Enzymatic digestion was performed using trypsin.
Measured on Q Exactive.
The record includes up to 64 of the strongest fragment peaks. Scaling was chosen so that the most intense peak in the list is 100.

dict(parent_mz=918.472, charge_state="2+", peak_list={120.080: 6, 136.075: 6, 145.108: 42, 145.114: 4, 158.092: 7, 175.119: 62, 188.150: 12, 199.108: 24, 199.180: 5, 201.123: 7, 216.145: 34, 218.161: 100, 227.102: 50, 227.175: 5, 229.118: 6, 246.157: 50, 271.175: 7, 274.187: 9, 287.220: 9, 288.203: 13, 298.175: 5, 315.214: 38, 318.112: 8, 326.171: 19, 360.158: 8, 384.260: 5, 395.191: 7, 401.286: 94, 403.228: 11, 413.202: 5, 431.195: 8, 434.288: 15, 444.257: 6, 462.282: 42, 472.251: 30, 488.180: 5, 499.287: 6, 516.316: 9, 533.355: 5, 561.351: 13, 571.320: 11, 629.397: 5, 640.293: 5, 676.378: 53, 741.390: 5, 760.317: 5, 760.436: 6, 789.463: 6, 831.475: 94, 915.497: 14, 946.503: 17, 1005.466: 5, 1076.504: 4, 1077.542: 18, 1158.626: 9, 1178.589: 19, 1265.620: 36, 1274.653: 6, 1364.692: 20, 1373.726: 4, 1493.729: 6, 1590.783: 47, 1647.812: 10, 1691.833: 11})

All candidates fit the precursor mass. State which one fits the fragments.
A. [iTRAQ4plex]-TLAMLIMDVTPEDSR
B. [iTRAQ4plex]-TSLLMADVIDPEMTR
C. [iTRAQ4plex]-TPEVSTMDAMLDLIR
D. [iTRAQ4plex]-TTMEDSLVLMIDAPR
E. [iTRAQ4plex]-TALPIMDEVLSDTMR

Pick C, [iTRAQ4plex]-TPEVSTMDAMLDLIR.

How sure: 0.99
Ion assignments: {"whole tag": 145.108, "y1-NH3+": 158.092, "y1+": 175.119, "internal PE-CO": 199.108, "internal LI-CO": 199.180, "internal EV-CO": 201.123, "a1+": 218.161, "internal PE": 227.102, "internal LI": 227.175, "internal EV": 229.118, "b1+": 246.157, "y2-NH3+": 271.175, "y2+": 288.203, "a2+": 315.214, "internal MDA": 318.112, "internal PEV": 326.171, "internal MLD": 360.158, "y3-NH3+": 384.260, "y3+": 401.286, "internal PEVS": 413.202, "internal DAML": 431.195, "a3+": 444.257, "b3+": 472.251, "y4-NH3+": 499.287, "y4+": 516.316, "b4+": 571.320, "y5+": 629.397, "b6-H2O+": 741.390, "y6+": 760.436, "y7+": 831.475, "y8+": 946.503, "b8+": 1005.466, "b9+": 1076.504, "y9+": 1077.542, "y10+": 1178.589, "y11+": 1265.620, "y12+": 1364.692, "y13+": 1493.729, "y14+": 1590.783}